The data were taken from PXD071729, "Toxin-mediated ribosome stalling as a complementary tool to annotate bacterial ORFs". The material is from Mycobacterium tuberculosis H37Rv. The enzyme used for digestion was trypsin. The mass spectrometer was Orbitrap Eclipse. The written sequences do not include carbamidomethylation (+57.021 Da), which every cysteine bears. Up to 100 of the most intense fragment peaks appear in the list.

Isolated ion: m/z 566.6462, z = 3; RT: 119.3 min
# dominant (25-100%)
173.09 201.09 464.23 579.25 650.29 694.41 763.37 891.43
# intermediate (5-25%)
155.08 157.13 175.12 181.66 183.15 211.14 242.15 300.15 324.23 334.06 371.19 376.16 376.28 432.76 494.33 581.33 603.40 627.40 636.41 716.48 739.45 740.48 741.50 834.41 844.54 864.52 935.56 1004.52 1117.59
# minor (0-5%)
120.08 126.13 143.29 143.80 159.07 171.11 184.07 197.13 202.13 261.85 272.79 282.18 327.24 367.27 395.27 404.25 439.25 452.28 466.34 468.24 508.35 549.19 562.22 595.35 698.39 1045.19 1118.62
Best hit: AEVAPILLGAIADAW(+31.99)R [90%]
PTMs: dioxidation on W15
Chemical formula: C77H124N20O23
Monoisotopic mass: 1696.9148 Da
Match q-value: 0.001
Protein match: 3'-phosphoadenosine 5'-phosphate phosphatase (cysQ, P9WKJ1)
Protein positions: 252-267
Stretches of unproven order: A1-E2, A14-W15
Peak assignments: y5 650.29, y8 891.43, y4 579.25, y3 464.23, y6 763.37, b2 201.09, b7 694.41, a2 173.09, y9 1004.52, internal-PIL 324.23, b3 300.15, b6 581.33, internal-PI 211.14, y7 834.41, b9 864.52, internal-PI-28 183.15, y10 1117.59, b4 371.19, y2-17 376.16, b10 935.56, y1 175.12, internal-LGA 242.15, internal-PILLG 494.33, y4-17 562.22, internal-API 282.18, b5 468.24, internal-VA 171.11